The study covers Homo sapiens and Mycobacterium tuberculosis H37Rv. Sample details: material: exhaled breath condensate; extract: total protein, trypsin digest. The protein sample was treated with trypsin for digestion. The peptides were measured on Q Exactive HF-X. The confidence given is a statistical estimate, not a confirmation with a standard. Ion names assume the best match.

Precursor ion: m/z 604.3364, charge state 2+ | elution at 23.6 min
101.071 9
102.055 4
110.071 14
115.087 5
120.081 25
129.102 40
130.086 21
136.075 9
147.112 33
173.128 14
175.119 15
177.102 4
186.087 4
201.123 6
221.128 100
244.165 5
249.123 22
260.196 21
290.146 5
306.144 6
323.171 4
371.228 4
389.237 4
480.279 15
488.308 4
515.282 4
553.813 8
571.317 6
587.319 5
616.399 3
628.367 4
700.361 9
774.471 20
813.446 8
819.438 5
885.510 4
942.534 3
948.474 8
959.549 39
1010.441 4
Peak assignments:
m/z 147.11: y_1 +K
m/z 260.20: y_2 +I
m/z 389.24: y_3 +E
m/z 488.31: y_4 +V
m/z 616.40: y_5 +K
m/z 774.47: y_7 +GT
m/z 959.55: y_9 +GQ
m/z 480.28: y_9(2+)
m/z 553.81: y_10(2+) +F
m/z 249.12: b_2 +TF
m/z 306.14: b_3 +G
m/z 819.44: b_8
m/z 948.47: b_9 +E
m/z 129.10: y_1-18
m/z 130.09: y_1-17
m/z 371.23: y_3-18
m/z 885.51: y_8-17
m/z 221.13: a_2
m/z 186.09: GQ internal
m/z 101.07: immonium Q
m/z 102.06: immonium E
m/z 120.08: immonium F
Likeliest peptide: TFGQGTKVEIK, probability 0.99
Chemical formula: C54H90N14O17 | Mass error: -2.1 ppm | From protein: Immunoglobulin kappa joining 1 (IGKJ1, A0A0A0MT89) | Residues: 2-12